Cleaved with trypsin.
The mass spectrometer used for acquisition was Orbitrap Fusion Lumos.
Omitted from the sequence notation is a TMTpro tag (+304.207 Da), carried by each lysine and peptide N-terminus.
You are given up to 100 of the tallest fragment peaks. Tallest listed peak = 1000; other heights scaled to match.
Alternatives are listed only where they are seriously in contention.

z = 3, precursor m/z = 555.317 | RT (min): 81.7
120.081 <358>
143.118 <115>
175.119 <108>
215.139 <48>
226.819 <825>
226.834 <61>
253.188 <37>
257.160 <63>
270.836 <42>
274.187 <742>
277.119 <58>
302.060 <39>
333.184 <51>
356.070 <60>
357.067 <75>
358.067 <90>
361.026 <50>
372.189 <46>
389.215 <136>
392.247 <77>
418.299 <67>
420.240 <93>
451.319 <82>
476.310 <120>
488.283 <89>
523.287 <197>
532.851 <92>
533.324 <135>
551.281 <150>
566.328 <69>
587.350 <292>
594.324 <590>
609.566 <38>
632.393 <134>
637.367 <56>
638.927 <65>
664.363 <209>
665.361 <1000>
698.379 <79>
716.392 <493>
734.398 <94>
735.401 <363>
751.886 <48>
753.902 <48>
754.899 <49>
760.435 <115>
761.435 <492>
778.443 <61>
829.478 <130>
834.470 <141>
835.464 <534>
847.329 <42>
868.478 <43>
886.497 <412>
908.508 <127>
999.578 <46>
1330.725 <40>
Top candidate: SMAALGIEVVDVR 0.99
Matched intensity: 54%
Bonds covered: 12 of 12
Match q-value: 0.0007
Cleavage: one end was not made by the enzyme
Identified fragments:
  175.119 y_1
  274.187 y_2
  389.215 y_3
  488.283 y_4
  587.350 y_5
  716.392 y_6
  829.478 y_7
  886.497 y_8
  999.578 y_9
  392.247 b_1
  523.287 b_2
  594.324 b_3
  665.361 b_4
  778.443 b_5
  835.464 b_6
  257.160 y_2-NH3
  372.189 y_3-NH3
  698.379 y_6-H2O
  760.435 b_5-H2O
  566.328 a_3
  637.367 a_4